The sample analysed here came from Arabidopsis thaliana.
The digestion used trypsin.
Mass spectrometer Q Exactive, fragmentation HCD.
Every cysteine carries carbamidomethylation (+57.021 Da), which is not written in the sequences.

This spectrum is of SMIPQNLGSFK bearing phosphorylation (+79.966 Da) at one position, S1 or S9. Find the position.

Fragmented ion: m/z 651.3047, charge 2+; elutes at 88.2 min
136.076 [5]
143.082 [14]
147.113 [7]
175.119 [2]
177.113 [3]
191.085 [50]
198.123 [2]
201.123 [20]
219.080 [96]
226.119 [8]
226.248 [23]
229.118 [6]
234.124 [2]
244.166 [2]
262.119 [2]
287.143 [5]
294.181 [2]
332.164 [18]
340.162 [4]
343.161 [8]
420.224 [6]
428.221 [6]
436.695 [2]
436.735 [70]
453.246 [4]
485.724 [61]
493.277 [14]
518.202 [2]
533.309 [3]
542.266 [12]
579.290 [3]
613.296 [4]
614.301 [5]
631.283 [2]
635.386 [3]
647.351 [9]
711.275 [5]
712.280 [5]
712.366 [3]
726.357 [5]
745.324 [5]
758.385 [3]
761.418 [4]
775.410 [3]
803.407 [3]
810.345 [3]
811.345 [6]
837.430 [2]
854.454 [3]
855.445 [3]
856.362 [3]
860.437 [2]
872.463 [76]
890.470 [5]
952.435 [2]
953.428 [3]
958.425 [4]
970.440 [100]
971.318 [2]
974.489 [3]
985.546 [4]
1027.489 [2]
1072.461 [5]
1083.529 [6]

S9, not S1, is consistent with b2 at 219.080, y8 2+ at 485.724 and y8 at 970.440. The modification sits at S9, so the peptide is SMIPQNLGS(ph)FK.

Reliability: very strong, 99%
Peaks accounted for: 147.113 is y1 | 294.181 is y2 | 518.202 is y4 | 631.283 is y5 | 745.324 is y6 | 970.440 is y8 | 485.724 is y8 2+ | 1083.529 is y9 | 542.266 is y9 2+ | 219.080 is b2 | 332.164 is b3 | 420.224 is y4-H3PO4 | 533.309 is y5-H3PO4 | 647.351 is y6-H3PO4 | 775.410 is y7-H3PO4 | 856.362 is y7-NH3 | 872.463 is y8-H3PO4 | 952.435 is y8-H2O | 436.735 is y8-H3PO4 2+ | 985.546 is y9-H3PO4 | 493.277 is y9-H3PO4 2+ | 191.085 is a2 | 198.123 is int. PQ-CO | 226.119 is int. PQ | 340.162 is int. PQN | 453.246 is int. IPQN